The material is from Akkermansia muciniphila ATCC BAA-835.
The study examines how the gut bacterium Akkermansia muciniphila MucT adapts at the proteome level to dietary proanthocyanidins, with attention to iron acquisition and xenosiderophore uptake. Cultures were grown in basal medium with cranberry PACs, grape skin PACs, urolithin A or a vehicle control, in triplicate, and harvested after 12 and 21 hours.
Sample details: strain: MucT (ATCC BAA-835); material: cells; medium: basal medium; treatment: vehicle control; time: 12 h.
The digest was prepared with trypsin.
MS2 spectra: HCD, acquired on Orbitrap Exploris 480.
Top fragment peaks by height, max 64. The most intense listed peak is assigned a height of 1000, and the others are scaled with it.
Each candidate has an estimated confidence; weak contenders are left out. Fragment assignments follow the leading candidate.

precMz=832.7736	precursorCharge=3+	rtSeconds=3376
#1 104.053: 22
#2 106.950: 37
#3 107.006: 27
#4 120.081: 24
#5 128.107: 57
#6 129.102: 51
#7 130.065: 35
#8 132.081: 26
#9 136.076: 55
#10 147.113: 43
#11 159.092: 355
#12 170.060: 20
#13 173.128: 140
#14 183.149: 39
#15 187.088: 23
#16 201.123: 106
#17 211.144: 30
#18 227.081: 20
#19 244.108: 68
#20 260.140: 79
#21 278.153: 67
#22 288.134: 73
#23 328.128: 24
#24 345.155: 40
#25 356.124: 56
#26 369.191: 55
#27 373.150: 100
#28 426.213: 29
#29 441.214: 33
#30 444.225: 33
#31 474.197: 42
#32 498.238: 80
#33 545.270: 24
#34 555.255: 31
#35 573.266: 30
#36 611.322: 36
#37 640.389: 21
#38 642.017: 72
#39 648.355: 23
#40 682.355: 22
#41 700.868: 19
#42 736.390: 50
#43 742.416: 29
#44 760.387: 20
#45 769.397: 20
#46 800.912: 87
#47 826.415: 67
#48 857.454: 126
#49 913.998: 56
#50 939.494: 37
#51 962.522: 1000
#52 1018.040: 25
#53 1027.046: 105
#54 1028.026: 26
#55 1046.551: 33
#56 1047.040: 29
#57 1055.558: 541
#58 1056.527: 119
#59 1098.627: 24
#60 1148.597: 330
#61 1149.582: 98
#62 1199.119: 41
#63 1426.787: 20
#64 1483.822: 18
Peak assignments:
147.113 → y1 +K
278.153 → y2 +M
441.214 → y3 +Y
498.238 → y4 +G
611.322 → y5 +L
682.355 → y6 +A
769.397 → y7 +S
826.415 → y8 +G
939.494 → y9 +L
700.868 → y13++
736.390 → y14++ +A
800.912 → y15++ +E
857.454 → y16++ +I
913.998 → y17++ +I
962.522 → y18++ +P
1027.046 → y19++ +E
1055.558 → y20++ +G
1148.597 → y21++ +W
1199.119 → y22++ +T
201.123 → b2 +VT
444.225 → b4 +WG
573.266 → b5 +E
129.102 → y1-H2O
1018.040 → y19-H2O++
1046.551 → y20-H2O++
1047.040 → y20-NH3++
369.191 → b3-H2O
426.213 → b4-H2O
555.255 → b5-H2O
173.128 → a2
545.270 → a5
183.149 → int. PI-CO
211.144 → int. PI
244.108 → int. WG
260.140 → int. TW-CO
288.134 → int. TW
345.155 → int. TWG
373.150 → int. WGE
474.197 → int. TWGE
104.053 → M immonium
136.076 → Y immonium
159.092 → W immonium
Possible sequences: {"VTWGEPIIEAARAYLGSALGYMK": "99%"}
Formula: C115H178N28O32S; Calculated monoisotopic mass: 2495.2883 Da; Precursor error: +4.3 ppm; Matched intensity: 84%; Bond coverage: 19 of 22; Taxon: Akkermansia muciniphila